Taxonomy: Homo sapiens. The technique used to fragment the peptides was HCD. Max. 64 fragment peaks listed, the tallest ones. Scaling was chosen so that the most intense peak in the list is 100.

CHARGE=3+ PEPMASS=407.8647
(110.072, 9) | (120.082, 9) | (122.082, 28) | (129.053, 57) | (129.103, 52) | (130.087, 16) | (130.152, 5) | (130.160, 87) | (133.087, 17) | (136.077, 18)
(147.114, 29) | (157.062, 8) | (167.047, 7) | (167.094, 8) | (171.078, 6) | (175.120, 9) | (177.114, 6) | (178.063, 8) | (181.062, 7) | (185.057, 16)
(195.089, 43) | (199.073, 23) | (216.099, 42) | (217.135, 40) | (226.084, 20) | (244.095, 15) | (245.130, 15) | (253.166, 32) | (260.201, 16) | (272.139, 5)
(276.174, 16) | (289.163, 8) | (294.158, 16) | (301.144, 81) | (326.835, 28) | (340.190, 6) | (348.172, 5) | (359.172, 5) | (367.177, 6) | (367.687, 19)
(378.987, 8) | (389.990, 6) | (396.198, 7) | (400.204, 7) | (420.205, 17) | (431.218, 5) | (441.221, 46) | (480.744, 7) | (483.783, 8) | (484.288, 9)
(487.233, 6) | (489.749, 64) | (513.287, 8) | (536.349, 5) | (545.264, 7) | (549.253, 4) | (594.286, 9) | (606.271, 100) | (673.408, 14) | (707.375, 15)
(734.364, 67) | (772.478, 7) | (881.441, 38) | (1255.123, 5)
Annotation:
mz,ion
175.12,y(1) +R
289.16,y(2) +N
420.21,y(3) +M
549.25,y(4) +E
606.27,y(5) +G
734.36,y(6) +K
367.69,y(6)(2+)
881.44,y(7) +F
441.22,y(7)(2+)
489.75,y(8)(2+) +P
326.84,y(8)(3+)
244.10,b(2) +NE
272.14,y(2)-NH3
359.17,y(6)-NH3(2+)
480.74,y(8)-H2O(2+)
545.26,y(9)-H2O(2+)
226.08,b(2)-H2O
216.10,a(2)
120.08,imm. F
Call: NEPFKGEMNR [firm, 99%]
Modified residues: none
Monoisotopic mass: 1220.5608 Da
Precursor mass error: +9.4 ppm
From protein: Chromodomain-helicase-DNA-binding protein 4 (CHD4, Q14839)
Position in protein: 1762-1771
Observed mass: 1220.572 Da